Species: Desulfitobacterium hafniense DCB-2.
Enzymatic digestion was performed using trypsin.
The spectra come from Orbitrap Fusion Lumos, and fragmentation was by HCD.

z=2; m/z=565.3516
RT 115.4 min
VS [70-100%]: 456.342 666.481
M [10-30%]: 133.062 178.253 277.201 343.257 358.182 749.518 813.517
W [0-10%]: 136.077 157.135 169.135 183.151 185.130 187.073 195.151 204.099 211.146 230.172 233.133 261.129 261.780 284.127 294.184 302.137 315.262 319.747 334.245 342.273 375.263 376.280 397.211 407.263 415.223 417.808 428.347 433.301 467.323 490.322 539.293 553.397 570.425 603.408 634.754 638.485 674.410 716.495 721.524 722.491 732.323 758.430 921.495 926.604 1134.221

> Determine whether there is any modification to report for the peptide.
Yes. What should be reported: a TMT 6/10/11-plex tag on the N-terminus and oxidation on M5.

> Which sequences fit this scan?
[TMT6plex]-LIPLM[Oxidation]IAN
Estimated confidence: 99%

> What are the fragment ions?
133.062 y1 | 157.135 int(IA-CO) | 183.151 int(IP-CO) | 185.130 int(IA) | 187.073 y2-NH3 | 204.099 y2 | 211.146 int(IP) | 230.172 cleaved tag | 233.133 int(LM[Oxidation]-CO) | 261.129 int(LM[Oxidation]) | 315.262 a1 | 343.257 b1 | 358.182 int(PLM[Oxidation]) | 428.347 a2 | 456.342 b2 | 553.397 b3 | 638.485 a4 | 666.481 b4 | 749.518 b5-CH4SO | 813.517 b5 | 926.604 b6

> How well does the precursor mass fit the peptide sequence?
Theoretical m/z 565.3463; mass error +9.5 ppm.

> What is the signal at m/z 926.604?
m/z 926.604 is assigned as b6, that is, the first 6 residues (LIPLMI), charge 1+.

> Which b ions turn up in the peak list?
b1, b2, b3, b4, b5 and b6.